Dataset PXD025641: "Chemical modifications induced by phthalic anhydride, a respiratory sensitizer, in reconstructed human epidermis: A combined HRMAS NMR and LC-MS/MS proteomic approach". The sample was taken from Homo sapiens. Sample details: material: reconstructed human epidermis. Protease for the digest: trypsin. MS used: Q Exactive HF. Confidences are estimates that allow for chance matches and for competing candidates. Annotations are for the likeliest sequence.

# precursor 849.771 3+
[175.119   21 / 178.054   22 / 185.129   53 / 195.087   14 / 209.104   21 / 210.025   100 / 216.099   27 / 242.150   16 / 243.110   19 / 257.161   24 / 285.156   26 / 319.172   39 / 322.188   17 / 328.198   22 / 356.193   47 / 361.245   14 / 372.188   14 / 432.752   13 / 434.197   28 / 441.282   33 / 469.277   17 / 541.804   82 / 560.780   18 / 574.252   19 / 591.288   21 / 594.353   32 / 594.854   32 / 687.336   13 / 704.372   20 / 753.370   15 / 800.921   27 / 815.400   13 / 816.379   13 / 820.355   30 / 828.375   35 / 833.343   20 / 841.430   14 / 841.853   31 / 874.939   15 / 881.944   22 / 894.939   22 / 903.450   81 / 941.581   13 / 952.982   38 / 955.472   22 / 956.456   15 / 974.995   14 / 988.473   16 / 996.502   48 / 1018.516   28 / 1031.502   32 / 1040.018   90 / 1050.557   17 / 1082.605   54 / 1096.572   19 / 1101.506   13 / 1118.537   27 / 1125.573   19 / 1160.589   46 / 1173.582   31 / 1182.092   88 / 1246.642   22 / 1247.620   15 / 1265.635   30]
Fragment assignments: -
Assignment: none found